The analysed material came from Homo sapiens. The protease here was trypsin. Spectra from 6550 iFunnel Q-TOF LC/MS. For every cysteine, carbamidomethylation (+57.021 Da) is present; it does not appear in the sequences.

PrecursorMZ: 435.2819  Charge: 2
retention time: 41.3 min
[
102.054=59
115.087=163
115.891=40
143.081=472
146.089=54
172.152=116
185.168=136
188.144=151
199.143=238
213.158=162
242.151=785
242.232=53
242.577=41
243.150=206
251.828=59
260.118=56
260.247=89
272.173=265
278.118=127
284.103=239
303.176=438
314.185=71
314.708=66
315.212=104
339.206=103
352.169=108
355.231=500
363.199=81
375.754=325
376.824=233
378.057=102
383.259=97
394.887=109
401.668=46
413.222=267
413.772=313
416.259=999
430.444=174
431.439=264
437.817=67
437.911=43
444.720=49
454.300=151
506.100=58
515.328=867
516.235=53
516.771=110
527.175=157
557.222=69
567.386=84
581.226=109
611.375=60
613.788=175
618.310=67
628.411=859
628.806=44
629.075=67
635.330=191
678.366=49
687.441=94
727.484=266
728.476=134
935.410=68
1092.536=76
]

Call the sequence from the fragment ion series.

From precursor m/z 435.2819 and charge 2+, the neutral mass comes to 868.549 Da.

y series, read from the C-terminus, starting from water plus a proton (19.018):
y(n) 303.176: +284.158 = perhaps Q + R (order unknown)
y(n) 416.259: +113.083 = L/I
y(n) 515.328: +99.069 = V
y(n) 628.411: +113.083 = L/I
y(n) 727.484: +99.073 = V
The gap from the last y ion to the whole peptide (MH+) is 142.07, which corresponds to perhaps A + A

Here is the b series, read from the N-terminus and starting from a proton (1.007):
b(n) 143.081: +142.074 = perhaps A + A
b(n) 242.151: +99.070 = V
b(n) 355.231: +113.080 = L/I
b(n) 454.300: +99.069 = V
b(n) 567.386: +113.086 = L/I
End of the b ladder to MH+ - H2O: 284.16 = perhaps Q + R (order unknown)

That gives {142.074}VLVL{284.158}; these steps do not settle the rest. Mass does not tell L from I, so L stands for either.

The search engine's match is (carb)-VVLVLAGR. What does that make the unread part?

(carb)-V weighs 142.074, for the gap of 142.074.
AGR weighs 284.160, for the gap of 284.158.
Whole peptide: calculated 868.549 Da, measured 868.549.

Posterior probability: 0.90
Explained peaks:
115.087,a1
143.081,b1
213.158,internal VL
242.151,b2
303.176,y3
314.708,y6(2+)
355.231,b3
416.259,y4
454.300,b4
515.328,y5
567.386,b5
628.411,y6
727.484,y7